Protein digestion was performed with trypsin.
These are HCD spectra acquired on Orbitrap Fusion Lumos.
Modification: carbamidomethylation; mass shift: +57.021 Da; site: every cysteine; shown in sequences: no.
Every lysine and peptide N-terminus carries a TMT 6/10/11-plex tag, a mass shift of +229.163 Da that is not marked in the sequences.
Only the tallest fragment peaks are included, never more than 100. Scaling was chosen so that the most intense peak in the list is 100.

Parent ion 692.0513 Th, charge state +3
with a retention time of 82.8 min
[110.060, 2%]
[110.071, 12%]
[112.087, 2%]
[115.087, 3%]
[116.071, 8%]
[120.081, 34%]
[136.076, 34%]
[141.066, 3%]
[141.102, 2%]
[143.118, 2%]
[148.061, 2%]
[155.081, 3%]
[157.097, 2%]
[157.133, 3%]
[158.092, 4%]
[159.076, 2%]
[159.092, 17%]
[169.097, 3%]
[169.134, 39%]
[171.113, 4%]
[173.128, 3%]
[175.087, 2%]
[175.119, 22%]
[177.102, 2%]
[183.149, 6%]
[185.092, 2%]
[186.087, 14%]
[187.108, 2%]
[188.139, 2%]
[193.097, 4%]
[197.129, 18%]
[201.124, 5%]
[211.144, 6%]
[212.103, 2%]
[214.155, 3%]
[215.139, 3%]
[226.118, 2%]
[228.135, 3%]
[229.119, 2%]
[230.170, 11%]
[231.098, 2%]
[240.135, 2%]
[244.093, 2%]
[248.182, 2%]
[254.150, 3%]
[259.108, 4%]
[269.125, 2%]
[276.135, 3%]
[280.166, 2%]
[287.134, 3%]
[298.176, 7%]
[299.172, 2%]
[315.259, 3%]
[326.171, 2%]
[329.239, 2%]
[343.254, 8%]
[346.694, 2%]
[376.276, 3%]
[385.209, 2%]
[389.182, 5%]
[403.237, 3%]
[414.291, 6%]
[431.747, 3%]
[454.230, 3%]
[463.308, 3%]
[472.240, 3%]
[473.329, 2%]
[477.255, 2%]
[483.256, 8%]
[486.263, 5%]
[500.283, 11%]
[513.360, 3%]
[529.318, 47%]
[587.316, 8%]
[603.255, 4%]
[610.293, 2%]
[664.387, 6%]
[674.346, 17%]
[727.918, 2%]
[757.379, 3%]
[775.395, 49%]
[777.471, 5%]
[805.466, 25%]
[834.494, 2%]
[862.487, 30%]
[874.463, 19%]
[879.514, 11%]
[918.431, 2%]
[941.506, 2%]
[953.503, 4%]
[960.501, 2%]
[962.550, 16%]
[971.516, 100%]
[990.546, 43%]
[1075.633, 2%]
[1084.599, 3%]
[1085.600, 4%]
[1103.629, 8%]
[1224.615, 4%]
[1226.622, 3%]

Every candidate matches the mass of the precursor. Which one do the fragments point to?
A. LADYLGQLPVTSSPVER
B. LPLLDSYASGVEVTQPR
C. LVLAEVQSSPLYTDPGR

Answer: A, LADYLGQLPVTSSPVER.

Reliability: 99%
Explained peaks: 971.516 y9+, 775.395 y7+, 529.318 b3+, 990.546 b7+, 169.134 internal PV-CO, 136.076 immonium Y, 862.487 b6+, 805.466 b5+, 175.119 y1+, 874.463 y8+, 197.129 internal PV, 674.346 y6+, 962.550 a7+, 186.087 internal GQ, 230.170 tag ion, 500.283 y4+, 483.256 y4-NH3+, 343.254 b1+, 1103.629 b8+, 587.316 y5+, 298.176 internal PVT, 414.291 b2+, 211.144 internal LP, 183.149 internal LP-CO, 486.263 y9++, 201.124 internal VT, 777.471 a5+, 953.503 y9-H2O+, 171.113 internal LG, 1085.600 y10+ 13C, 158.092 y1-NH3+, 1084.599 y10+, 315.259 a1+, 173.128 internal VT-CO, 757.379 y7-H2O+, 287.134 y2-NH3+, 472.240 internal PVTSS, 112.087 immonium R-NH3, 326.171 internal PVE, 143.118 internal LG-CO, 299.172 internal LGQ, 1075.633 a8+, 157.097 internal SP-CO, 229.119 internal VE, 477.255 y9-H2O++, 834.494 a6+, 185.092 internal SP, 280.166 internal PVT-H2O, 385.209 internal PVTS